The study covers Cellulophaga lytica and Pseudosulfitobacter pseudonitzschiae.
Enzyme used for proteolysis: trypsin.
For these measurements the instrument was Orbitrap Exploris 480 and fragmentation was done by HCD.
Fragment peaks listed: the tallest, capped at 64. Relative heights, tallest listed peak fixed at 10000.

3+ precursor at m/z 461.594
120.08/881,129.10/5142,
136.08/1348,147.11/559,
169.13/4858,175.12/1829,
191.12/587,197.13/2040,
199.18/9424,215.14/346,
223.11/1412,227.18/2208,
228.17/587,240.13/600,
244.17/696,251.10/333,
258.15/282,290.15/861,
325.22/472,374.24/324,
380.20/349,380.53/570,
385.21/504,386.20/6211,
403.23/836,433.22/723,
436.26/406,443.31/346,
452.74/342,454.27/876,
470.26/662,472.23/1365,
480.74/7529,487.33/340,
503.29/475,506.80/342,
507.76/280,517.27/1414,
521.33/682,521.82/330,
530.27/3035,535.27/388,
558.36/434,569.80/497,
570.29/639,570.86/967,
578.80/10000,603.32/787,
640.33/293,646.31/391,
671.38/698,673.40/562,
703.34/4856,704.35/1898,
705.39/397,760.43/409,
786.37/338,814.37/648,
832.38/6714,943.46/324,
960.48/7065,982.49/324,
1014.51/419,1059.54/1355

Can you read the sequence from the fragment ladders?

For the precursor at m/z 461.594 in charge state 3+, the neutral mass is 1381.760 Da.

y-ion ladder, read starting at the C-terminus, from H2O plus a proton (19.018):
y1 175.12: +156.10 = R
y2 290.15: +115.03 = D
y3 403.23: +113.08 = L/I
y4 517.27: +114.04 = N
y5 646.31: +129.04 = E
y6 703.34: +57.03 = G
y7 832.38: +129.04 = E
y8 960.48: +128.10 = K
y9 1059.54: +99.06 = V
Last y ion to whole peptide (MH+): 323.23 = an unread stretch

Together the steps give <gap 323.23>VKEGENLDR, with each open stretch written as its mass. Read L as L or I.

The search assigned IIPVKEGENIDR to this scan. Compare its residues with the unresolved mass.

323.23: IIP, 323.221 by calculation
The peptide's calculated mass is 1381.757 Da.

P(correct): 0.99
Peak labels: {"175.12": "y1", "290.15": "y2", "403.23": "y3", "517.27": "y4", "646.31": "y5", "703.34": "y6", "832.38": "y7", "960.48": "y8", "480.74": "y8^2", "1059.54": "y9", "530.27": "y9^2", "578.80": "y10^2", "227.18": "b2", "386.20": "y3-NH3", "814.37": "y7-H2O", "472.23": "y8-NH3^2", "569.80": "y10-H2O^2", "570.29": "y10-NH3^2", "199.18": "a2", "169.13": "internal PV-CO", "197.13": "internal PV", "228.17": "internal VK", "240.13": "internal KE-H2O", "258.15": "internal KE", "325.22": "internal PVK", "454.27": "internal PVKE", "640.33": "internal PVKEGE"}